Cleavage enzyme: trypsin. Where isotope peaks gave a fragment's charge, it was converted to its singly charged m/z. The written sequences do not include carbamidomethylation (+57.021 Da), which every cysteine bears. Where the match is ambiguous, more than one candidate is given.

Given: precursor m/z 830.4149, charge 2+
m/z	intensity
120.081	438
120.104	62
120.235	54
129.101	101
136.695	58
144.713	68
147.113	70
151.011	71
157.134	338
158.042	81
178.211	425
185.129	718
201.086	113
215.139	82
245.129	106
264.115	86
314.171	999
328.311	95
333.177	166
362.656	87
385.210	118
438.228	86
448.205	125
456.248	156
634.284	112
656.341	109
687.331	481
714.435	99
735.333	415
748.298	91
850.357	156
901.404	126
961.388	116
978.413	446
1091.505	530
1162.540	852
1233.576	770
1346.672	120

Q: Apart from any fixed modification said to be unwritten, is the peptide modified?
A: No, there is none to report.

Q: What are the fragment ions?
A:
147.113  y1 +K
333.177  y3 +GE
448.205  y4 +D
634.284  y5 +W
735.333  y6 +T
850.357  y7 +D
978.413  y8 +Q
1091.505  y9 +L
1162.540  y10 +A
1233.576  y11 +A
1346.672  y12 +I
185.129  b2 +IA
314.171  b3 +E
129.101  y1-H2O
961.388  y8-NH3
157.134  a2
201.086  int AE
385.210  int AEIA

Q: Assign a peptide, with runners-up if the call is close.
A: IAEIAALQDTWDGEK (confidence 0.99)

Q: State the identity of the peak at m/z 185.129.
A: For m/z 185.129, the assignment is b2: the first 2 residues (IA), charge 1+.

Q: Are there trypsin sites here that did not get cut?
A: It has none.

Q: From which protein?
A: Ubiquitin carboxyl-terminal hydrolase (LOC113501723, A0A7E5WEZ2, Trichoplusia ni), residues 156 to 170.